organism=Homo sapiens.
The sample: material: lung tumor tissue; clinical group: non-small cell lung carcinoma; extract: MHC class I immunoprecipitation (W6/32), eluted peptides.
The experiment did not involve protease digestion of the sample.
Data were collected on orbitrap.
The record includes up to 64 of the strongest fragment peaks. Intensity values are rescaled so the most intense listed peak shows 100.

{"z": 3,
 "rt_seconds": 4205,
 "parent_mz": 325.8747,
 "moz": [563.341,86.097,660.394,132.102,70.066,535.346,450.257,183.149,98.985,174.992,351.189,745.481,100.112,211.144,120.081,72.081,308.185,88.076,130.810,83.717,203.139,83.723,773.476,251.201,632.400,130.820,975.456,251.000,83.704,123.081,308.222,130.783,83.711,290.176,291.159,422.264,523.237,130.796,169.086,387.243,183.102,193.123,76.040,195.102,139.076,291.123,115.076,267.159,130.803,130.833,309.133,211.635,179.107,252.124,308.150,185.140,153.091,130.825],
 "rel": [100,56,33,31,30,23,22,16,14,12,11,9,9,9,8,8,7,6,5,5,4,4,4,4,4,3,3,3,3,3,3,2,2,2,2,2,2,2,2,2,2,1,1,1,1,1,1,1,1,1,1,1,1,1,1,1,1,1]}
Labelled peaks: y1 = 132.10 | y2 = 203.14 | b3 = 351.19 | b4 = 450.26 | b5 = 563.34 | b6 = 660.39 | b7 = 773.48 | b7²⁺ = 387.24 | a4 = 422.26 | a5 = 535.35 | a6 = 632.40 | a7 = 745.48 | int(LP-CO) = 183.15 | int(LP) = 211.14 | Imm-P = 70.07 | Imm-V = 72.08 | Imm-L/I = 86.10
Candidates, best first:
- RGHVLPLAL: very high
Formula: C45H78N14O10 | Calculated mass: 974.6025 Da | Bond coverage: 6 of 8 | Order taken from the database: R1-H3